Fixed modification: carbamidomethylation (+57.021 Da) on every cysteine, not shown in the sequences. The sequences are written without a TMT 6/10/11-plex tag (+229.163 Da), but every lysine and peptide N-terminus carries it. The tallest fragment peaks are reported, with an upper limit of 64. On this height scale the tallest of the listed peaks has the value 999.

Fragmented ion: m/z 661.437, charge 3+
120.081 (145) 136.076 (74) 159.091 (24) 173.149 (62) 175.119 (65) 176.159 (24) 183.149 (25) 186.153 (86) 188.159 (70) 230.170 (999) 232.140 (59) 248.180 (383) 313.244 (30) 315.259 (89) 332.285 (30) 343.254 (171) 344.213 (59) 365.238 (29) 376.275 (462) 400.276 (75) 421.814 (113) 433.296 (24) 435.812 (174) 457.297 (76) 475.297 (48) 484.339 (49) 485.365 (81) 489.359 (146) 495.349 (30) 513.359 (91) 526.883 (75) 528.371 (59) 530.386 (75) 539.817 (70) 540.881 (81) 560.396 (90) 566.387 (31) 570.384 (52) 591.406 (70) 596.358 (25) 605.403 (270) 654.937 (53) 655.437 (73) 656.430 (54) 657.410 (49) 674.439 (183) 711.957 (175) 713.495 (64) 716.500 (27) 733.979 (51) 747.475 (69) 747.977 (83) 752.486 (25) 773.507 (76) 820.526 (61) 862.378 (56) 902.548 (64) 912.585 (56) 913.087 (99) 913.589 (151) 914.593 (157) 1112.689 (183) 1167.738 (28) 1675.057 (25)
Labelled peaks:
- 230.170: tag ion
- 376.275: y1+
- 605.403: b7++
- 1112.689: y8+
- 674.439: y4+
- 711.957: b9++
- 435.812: b4++
- 343.254: b1+
- 489.359: y2+
- 513.359: b3+
- 560.396: y3+
- 315.259: a1+
- 747.977: b10++ M+1
- 485.365: a3+
- 540.881: b6++
- 773.507: y5+
- 400.276: b2+
- 655.437: p-H2O+++
- 747.475: b10++
- 902.548: y6+
- 820.526: y11++
- 528.371: int GLK
- 656.430: y4-H2O+
- 654.937: b8++
- 657.410: y4-NH3+
- 484.339: b5++
- 495.349: b3-H2O+
Proposed sequence: LGLKPLEVNAIK [0.99]
Modifications: only the fixed ones | Chemical formula: C84[13C]12H167N18[15N]3O22 | Theoretical neutral mass: 1981.2908 Da | Matched intensity: 61% | Backbone bonds with an ion: 11 of 11 | From protein: U4/U6.U5 tri-snRNP-associated protein 1 (SART1, O43290) | Protein positions: 130-141 | Measured neutral mass: 1981.289 Da

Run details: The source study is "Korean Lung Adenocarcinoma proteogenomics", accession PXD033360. Species of origin: Homo sapiens. The sample: material: lung tissue; clinical group: never-smoker lung adenocarcinoma without EGFR or ALK alteration; extract: tryptic peptides, high-pH reversed-phase fraction, global proteome; fraction: 4. The protein sample was treated with trypsin for digestion. Data were collected with HCD fragmentation on Q Exactive.